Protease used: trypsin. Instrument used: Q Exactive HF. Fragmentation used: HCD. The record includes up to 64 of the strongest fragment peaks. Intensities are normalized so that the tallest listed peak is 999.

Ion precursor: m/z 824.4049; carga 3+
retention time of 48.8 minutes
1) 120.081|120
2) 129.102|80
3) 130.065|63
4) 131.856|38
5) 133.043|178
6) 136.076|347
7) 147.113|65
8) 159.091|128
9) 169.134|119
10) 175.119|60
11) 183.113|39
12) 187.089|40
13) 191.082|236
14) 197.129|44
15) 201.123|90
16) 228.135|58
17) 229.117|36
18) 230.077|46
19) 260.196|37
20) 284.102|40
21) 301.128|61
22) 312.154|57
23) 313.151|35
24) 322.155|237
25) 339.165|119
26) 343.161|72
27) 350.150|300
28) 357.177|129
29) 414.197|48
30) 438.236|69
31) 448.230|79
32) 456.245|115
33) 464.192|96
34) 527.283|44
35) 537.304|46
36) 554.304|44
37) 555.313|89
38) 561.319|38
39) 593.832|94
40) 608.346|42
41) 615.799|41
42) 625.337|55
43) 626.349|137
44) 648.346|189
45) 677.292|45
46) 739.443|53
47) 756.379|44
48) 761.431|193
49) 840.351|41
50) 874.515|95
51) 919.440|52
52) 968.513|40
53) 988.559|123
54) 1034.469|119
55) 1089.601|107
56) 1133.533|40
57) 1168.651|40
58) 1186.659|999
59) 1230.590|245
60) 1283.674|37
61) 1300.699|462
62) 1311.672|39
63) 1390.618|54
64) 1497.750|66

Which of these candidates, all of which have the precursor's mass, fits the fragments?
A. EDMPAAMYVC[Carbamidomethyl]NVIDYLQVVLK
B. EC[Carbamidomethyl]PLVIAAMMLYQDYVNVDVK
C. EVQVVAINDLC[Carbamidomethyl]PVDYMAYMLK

C fits best. Counting the matched b and y ions gives 2 for A, 1 for B and 17 for C.

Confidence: 0.99
Fragment annotation: 147.11 (y1); 260.20 (y2); 554.30 (y4); 625.34 (y5); 756.38 (y6); 919.44 (y7); 1034.47 (y8); 1133.53 (y9); 1230.59 (y10); 615.80 (y10++); 1390.62 (y11); 229.12 (b2); 357.18 (b3); 456.25 (b4); 555.31 (b5); 626.35 (b6); 968.51 (b9); 129.10 (y1-H2O); 339.17 (b3-H2O); 438.24 (b4-H2O); 537.30 (b5-H2O); 608.35 (b6-H2O); 201.12 (a2); 312.15 (internal-PVD); 343.16 (internal-IND); 414.20 (internal-AIND); 677.29 (internal-PVDYMA); 133.04 (immonium C(cam)); 136.08 (immonium Y)